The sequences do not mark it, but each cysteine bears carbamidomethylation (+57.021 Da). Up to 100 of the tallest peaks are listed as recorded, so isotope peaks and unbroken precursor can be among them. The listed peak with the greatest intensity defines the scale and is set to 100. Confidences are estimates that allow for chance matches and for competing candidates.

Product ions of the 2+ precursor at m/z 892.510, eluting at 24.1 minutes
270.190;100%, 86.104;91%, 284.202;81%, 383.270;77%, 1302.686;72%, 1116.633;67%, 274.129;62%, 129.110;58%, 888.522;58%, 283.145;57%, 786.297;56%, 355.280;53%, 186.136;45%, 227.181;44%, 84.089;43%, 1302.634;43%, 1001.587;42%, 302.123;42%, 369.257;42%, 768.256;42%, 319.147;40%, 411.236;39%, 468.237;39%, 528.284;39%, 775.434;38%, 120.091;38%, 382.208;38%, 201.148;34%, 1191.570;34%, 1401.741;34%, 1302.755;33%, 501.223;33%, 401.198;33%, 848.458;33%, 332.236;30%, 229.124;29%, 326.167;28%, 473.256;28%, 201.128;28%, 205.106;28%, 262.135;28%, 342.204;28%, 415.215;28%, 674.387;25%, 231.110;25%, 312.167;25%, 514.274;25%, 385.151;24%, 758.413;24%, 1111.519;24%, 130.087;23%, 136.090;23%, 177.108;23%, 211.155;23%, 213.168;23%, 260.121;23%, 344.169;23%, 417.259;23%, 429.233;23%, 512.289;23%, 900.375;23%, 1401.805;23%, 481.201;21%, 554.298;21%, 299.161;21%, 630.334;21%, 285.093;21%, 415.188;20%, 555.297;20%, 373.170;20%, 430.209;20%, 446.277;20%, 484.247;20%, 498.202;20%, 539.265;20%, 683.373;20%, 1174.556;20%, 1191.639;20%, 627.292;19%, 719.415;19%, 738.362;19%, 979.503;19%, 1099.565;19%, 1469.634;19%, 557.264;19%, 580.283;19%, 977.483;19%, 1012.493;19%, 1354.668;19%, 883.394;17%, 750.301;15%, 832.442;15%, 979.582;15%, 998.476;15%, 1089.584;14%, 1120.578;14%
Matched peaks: 332.236 -> y3; 446.277 -> y4; 674.387 -> y6; 775.434 -> y7; 888.522 -> y8; 1001.587 -> y9; 1116.633 -> y10; 1302.686 -> y11; 1401.805 -> y12; 270.190 -> b3; 383.270 -> b4; 130.087 -> y1-NH3; 758.413 -> y7-NH3; 284.202 -> internal GIL; 342.204 -> internal DLI; 514.274 -> internal LVWD; 528.284 -> internal WDLI
Ranking:
1. VGILVWDLITEVNGKK, 0.99
Formula: C83H138N20O23
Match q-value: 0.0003
Organism: Helicobacter pylori
Observed mass: 1783.005 Da

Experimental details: Conditions of this sample: organism: Helicobacter pylori. The digesting enzyme was trypsin.